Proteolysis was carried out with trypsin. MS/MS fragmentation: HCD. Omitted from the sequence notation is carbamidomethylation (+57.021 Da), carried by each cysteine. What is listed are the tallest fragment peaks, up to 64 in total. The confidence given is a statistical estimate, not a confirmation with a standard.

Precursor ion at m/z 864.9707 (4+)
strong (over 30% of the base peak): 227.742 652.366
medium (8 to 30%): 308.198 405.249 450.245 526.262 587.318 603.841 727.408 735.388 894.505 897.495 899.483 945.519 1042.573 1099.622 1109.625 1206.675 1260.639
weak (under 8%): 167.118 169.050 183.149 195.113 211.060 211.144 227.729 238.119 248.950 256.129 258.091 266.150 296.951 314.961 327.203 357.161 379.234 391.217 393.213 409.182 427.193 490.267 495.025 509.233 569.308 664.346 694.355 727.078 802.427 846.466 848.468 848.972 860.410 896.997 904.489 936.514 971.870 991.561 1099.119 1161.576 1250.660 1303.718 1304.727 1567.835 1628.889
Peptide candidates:
1) GNPSAVPAPIPCVPPLPPPPPTPPPLPPASALSEK (fairly confident)
Modified residues: only the fixed ones | Molecular formula: C161H254N38O44S | Calculated mass: 3455.8527 Da | Precursor mass error: +0.3 ppm | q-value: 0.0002 | Precursor neutral mass: 3455.854 Da | Residues the ladder does not order: G1-A5, P7-A8, P9-I10, P11-C12, P14-L16, P19-T22, P25-L26, P28-K35
Peak assignments:
802.427 → y8
899.483 → y9
450.245 → y9++
1109.625 → y11
1206.675 → y12
603.841 → y12++
1303.718 → y13
652.366 → y13++
848.468 → y17++
896.997 → y18++
945.519 → y19++
1099.119 → y22++
427.193 → b5
526.262 → b6
694.355 → b8
904.489 → b10
1161.576 → b12
1260.639 → b13
1567.835 → b16
936.514 → y19-H2O++
409.182 → b5-H2O
509.233 → b6-NH3
167.118 → internal-PP-CO
183.149 → internal-PI-CO
195.113 → internal-PP
211.144 → internal-PI
238.119 → internal-PSA-H2O
256.129 → internal-PSA
258.091 → internal-PC
266.150 → internal-PAP
308.198 → internal-PIP
357.161 → internal-PCV
379.234 → internal-PAPI
393.213 → internal-PPPT
405.249 → internal-PPLP
490.267 → internal-PPPPT
587.318 → internal-PPPPPT
664.346 → internal-PIPCVP
848.972 → y17++ isotope
897.495 → y18++ isotope
1099.622 → y22++ isotope
1304.727 → y13 isotope